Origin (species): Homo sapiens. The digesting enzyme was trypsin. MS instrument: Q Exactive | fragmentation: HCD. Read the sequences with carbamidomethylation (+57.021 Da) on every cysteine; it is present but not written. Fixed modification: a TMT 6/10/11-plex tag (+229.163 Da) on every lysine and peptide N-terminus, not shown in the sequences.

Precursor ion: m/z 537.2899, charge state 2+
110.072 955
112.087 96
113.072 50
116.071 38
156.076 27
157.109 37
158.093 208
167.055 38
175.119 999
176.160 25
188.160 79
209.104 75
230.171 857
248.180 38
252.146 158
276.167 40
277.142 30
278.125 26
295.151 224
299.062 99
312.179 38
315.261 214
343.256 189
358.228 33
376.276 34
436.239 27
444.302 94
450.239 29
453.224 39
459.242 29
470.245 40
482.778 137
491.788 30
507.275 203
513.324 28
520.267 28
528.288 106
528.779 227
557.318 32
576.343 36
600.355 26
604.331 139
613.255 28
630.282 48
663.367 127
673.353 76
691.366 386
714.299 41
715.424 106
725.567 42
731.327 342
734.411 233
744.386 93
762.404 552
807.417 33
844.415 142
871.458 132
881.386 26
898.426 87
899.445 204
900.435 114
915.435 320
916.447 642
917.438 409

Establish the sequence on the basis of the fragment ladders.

The 2+ precursor at m/z 537.2899 corresponds to a neutral mass of 1072.565 Da.

y series, reading in from the C-terminus, initial value water plus a proton (19.018):
y1 175.119: +156.101 = R
y2 312.179: +137.060 = H
y4 470.245: +158.066 = maybe A + S, or G + T; order not shown
y5 630.282: +160.037 = C(+57.02)
y6 731.327: +101.045 = T
Spacing between the final y ion and MH+: 342.25 = L/I with the terminal +229.16

Stepping through the b ions from the N-terminus, beginning from a proton (1.007):
b1 343.256: +342.249 = L/I with the terminal +229.16
b2 444.302: +101.046 = T
b3 604.331: +160.029 = C(+57.02)
b4 691.366: +87.035 = S
b5 762.404: +71.038 = A
Gap between the last b ion and the whole peptide (MH+, less water): 293.16 = maybe H + R; order not shown

With a calculated mass of 1072.565 Da, ITCSAHR is the matched peptide. Caveat: nothing in these steps tells L from I.

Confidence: 99%
Marked peaks: Imm-H = 110.072, Imm-R-NH3 = 112.087, y1-H2O = 157.109, y1-NH3 = 158.093, y1 = 175.119, AH internal = 209.104, whole tag = 230.171, y2-NH3 = 295.151, y2 = 312.179, a1 = 315.261, b1 = 343.256, b2 = 444.302, b6^2 = 450.239, y4-NH3 = 453.224, y4 = 470.245, parent-H2O^2 = 528.288, parent-NH3^2 = 528.779, a3 = 576.343, b3 = 604.331, y5-NH3 = 613.255, y5 = 630.282, a4 = 663.367, b4-H2O = 673.353, b4 = 691.366, y6-NH3 = 714.299, y6 = 731.327, a5 = 734.411, b5-H2O = 744.386, b5 = 762.404